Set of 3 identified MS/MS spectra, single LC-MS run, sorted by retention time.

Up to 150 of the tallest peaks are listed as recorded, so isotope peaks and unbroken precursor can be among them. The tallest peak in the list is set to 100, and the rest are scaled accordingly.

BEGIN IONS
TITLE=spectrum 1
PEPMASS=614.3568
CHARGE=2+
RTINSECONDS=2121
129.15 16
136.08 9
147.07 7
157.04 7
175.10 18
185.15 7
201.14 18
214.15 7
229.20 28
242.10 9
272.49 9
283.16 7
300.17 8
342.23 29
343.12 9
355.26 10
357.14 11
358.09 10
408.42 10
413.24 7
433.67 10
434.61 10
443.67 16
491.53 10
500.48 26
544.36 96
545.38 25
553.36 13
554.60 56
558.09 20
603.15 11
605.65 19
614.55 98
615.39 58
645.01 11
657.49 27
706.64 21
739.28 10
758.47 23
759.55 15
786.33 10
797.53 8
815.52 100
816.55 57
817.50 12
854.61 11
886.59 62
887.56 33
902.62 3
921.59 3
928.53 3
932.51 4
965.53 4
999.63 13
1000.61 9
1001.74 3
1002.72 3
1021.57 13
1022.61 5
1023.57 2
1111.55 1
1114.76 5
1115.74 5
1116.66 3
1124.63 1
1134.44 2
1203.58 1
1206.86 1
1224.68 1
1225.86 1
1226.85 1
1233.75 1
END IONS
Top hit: LDLAGTLPGSKR 99%
Modified residues: none; Calculated monoisotopic mass: 1226.6983 Da; Bond coverage: 8 of 11; Protein match: Proliferation marker protein Ki-67 (MKI67, P46013); Taxon: Homo sapiens
Peak identities: y1-H2O at 157.04, y1 at 175.10, a2 at 201.14, b2 at 229.20, b3 at 342.23, y8++ at 408.42, b4 at 413.24, y10-H2O++ at 491.53, y10++ at 500.48, y5 at 544.36, y5 isotope at 545.38, b6-H2O at 553.36, y11++ at 558.09, p-H2O++ at 605.65, y6 at 657.49, y7 at 758.47, y7 isotope at 759.55, y8-H2O at 797.53, y8 at 815.52, y8 isotope at 816.55, y9 at 886.59, y9 isotope at 887.56, y10 at 999.63, y10 isotope at 1000.61, y11 at 1114.76

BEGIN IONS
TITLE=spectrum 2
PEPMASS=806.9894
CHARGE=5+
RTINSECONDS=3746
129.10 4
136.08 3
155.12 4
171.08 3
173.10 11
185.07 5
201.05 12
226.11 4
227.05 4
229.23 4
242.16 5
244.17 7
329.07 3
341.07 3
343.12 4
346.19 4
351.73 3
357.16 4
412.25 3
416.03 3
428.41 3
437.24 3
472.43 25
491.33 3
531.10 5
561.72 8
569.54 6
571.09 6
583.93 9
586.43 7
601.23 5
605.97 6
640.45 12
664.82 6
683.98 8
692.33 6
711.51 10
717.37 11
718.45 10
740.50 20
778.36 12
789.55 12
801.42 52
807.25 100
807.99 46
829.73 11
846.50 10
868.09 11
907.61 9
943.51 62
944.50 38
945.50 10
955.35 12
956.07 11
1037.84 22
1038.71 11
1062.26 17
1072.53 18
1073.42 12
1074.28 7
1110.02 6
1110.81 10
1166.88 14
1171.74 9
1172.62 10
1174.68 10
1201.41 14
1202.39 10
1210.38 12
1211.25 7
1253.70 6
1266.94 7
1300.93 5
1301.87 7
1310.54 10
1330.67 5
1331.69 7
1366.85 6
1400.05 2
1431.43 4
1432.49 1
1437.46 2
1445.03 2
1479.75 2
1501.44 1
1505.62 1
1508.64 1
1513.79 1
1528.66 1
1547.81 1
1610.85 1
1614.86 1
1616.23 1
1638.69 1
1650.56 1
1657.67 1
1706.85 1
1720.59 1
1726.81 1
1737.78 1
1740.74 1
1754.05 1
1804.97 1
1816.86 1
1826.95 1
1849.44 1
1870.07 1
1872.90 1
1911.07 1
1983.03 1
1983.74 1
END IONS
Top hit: LSPSTSGPHSHDYLPQEREGEGGLSLQVEPEWRNEL 90%
Modified residues: none; Calculated monoisotopic mass: 4029.9093 Da; Bond coverage: 12 of 35; Protein match: Helicase MOV-10 (MOV10, Q9HCE1); Taxon: Homo sapiens
Peak identities: imm Y at 136.08, a2 at 173.10, b2 at 201.05, y7++ at 472.43, y4 at 531.10, y9++ at 586.43, b13++ at 683.98, y5 at 717.37, b14++ at 740.50, b23-H2O+++ or b23-NH3+++ at 801.42, y6 at 846.50, y7 at 943.51, y7 isotope at 944.50, y8 at 1072.53, y8 isotope at 1073.42, y9 at 1171.74, b22-H2O++ at 1172.62, b23-H2O++ or b23-NH3++ at 1201.41, b23++ or y32-H2O+++ at 1210.38, b24++ at 1266.94, b25++ at 1310.54, b26++ at 1366.85, b14 at 1479.75

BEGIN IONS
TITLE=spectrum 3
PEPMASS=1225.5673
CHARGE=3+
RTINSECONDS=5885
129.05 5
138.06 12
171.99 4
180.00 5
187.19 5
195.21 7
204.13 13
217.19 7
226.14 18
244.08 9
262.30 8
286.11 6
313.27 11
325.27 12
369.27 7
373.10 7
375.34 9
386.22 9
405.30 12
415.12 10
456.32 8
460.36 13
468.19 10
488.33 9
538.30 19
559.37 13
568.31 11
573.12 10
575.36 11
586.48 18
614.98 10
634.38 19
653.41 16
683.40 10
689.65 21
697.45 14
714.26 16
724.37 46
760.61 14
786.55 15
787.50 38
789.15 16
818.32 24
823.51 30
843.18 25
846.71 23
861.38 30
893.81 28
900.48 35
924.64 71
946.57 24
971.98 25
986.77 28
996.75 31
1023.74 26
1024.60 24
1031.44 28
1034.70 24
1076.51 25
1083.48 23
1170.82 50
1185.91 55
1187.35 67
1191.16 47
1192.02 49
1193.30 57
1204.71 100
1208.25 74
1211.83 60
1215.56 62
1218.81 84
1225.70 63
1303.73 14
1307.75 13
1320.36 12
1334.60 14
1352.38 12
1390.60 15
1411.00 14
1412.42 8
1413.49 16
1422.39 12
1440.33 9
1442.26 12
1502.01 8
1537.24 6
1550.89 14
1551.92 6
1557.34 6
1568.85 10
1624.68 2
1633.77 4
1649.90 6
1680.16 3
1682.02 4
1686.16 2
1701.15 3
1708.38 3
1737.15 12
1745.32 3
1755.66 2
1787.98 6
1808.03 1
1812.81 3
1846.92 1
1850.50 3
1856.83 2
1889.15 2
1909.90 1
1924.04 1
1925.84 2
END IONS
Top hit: RTDEDAVLMDGMTESDTASVNENGLVTVADYISR 99%
Modified residues: none; Calculated monoisotopic mass: 3673.6723 Da; Bond coverage: 18 of 33; Protein match: RNA-binding protein FXR1 (FXR1, P51114); Taxon: Homo sapiens
Peak identities: a1 at 129.05, b3++ at 187.19, y2 at 262.30, b3 at 373.10, y3 at 375.34, y4 at 538.30, y5 at 653.41, y6 at 724.37, b7 at 787.50, y7 at 823.51, b8 at 900.48, y8 at 924.64, y9 at 1023.74, b9 at 1031.44, y22++ at 1170.82, y12 at 1307.75, b12 at 1334.60, y14 at 1550.89, y14 isotope at 1551.92, b15-H2O at 1633.77, y15 at 1649.90, y16 at 1737.15, y17 at 1808.03

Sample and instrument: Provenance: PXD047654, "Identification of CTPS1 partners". Taxon: Homo sapiens. The study asks which proteins associate with the CTP synthetase CTPS1. GFP-tagged CTPS1 or GFP alone was stably expressed in CTPS1-knockout HEK293T cells and pulled down with anti-GFP beads for interactor identification by LC-MS/MS, with four independent samples per bait. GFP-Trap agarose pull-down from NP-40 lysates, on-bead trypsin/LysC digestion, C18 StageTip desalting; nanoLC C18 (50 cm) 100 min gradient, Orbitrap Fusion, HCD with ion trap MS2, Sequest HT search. Conditions of this sample: strain: HEK293T; material: cells; extract: GFP-Trap immunoprecipitate, on-bead tryptic digest. Cleavage enzyme: trypsin. Instrument used: Orbitrap Fusion. Fragmentation used: HCD. Fragment masses are of low resolution, good to about 0.5 m/z.